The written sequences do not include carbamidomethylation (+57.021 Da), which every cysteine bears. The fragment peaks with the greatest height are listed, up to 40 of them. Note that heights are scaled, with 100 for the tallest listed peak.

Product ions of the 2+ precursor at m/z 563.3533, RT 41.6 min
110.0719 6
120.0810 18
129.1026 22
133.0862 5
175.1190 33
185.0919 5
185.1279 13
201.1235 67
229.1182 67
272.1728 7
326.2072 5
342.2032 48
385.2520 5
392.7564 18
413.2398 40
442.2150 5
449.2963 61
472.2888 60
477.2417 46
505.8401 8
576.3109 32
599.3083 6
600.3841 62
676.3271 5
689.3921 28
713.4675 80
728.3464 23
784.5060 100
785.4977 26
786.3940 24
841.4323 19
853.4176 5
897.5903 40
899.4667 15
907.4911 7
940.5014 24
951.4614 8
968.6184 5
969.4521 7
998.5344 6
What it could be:
#1 DILALKSLPR: 0.99
Molecular formula: C51H92N14O14 | Calculated monoisotopic mass: 1124.6917 Da | Precursor error: +0.3 ppm | Backbone bonds with an ion: 9 of 9 | Protein: Zinc finger protein 408 (ZNF408, Q9H9D4) | Species: Homo sapiens | Stretches of unproven order: none
Peak labels:
175.1190: y1
185.1279: int LA
201.1235: a2
229.1182: b2
272.1728: y2
342.2032: b3
385.2520: y3
392.7564: y7 2+
413.2398: b4
449.2963: y8 2+
472.2888: y4
505.8401: y9 2+
600.3841: y5
713.4675: y6
784.5060: y7
897.5903: y8

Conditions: The sample was obtained from Homo sapiens. Protease for the digest: trypsin. Fragmentation: HCD.